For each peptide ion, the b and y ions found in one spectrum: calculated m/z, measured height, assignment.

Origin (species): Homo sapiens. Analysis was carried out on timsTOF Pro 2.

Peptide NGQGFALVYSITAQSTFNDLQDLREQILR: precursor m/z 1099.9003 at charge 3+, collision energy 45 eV
(300.130 | 468) <b3+>
(357.152 | 746) <b4+>
(464.290 | 847) <y7++>
(504.220 | 999) <b5+>
(521.804 | 266) <y8++>
(575.257 | 480) <b6+>
(688.341 | 253) <b7+>
(756.910 | 316) <y12++>
(787.410 | 645) <b8+>
(924.484 | 164) <y15++>
(927.573 | 443) <y7+>
(950.473 | 619) <b9+>
(988.513 | 278) <y16++>
(1024.032 | 506) <y17++>
(1042.600 | 126) <y8+>
(1074.556 | 430) <y18++>
(1131.098 | 316) <y19++>
(1150.589 | 291) <b11+>
(1170.659 | 253) <y9+>
(1174.614 | 139) <y20++>
(1251.637 | 519) <b12+>
(1256.146 | 417) <y21++>
(1305.680 | 822) <y22++>
(1322.674 | 266) <b13+>
(1362.222 | 645) <y23++>
(1397.740 | 734) <y24++>
(1398.770 | 417) <y11+>
(1450.733 | 139) <b14+>
(1471.275 | 367) <y25++>
(1499.785 | 126) <y26++>
(1638.812 | 619) <b16+>

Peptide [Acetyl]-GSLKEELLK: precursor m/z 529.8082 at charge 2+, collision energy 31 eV
(300.155 | 719) <b3+>
(373.281 | 683) <y3+>
(428.250 | 579) <b4+>
(557.293 | 754) <b5+>
(631.366 | 438) <y5+>
(686.336 | 596) <b6+>
(759.461 | 999) <y6+>
(799.420 | 175) <b7+>
(872.545 | 245) <y7+>

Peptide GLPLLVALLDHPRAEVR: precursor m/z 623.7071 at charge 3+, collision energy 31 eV
(268.166 | 420) <b3+>
(274.187 | 460) <y2+>
(381.250 | 599) <b4+>
(432.744 | 999) <y7++>
(490.257 | 410) <y8++>
(494.334 | 230) <b5+>
(546.799 | 450) <y9++>
(593.402 | 250) <b6+>
(603.341 | 579) <y10++>
(638.860 | 979) <y11++>
(688.394 | 589) <y12++>
(744.936 | 789) <y13++>
(777.523 | 100) <b8+>
(801.478 | 100) <y14++>
(850.004 | 220) <y15++>
(864.480 | 200) <y7+>
(1142.693 | 110) <b11+>

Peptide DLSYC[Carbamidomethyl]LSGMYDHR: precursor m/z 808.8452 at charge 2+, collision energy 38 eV
(229.118 | 423) <b2+>
(312.178 | 686) <y2+>
(316.150 | 584) <b3+>
(427.205 | 559) <y3+>
(479.214 | 220) <b4+>
(590.268 | 474) <y4+>
(639.244 | 93) <b5+>
(721.309 | 203) <y5+>
(752.328 | 262) <b6+>
(778.330 | 584) <y6+>
(839.360 | 178) <b7+>
(865.362 | 999) <y7+>
(978.446 | 559) <y8+>
(1138.477 | 728) <y9+>
(1301.540 | 212) <y10+>
(1305.513 | 85) <b11+>
(1388.572 | 339) <y11+>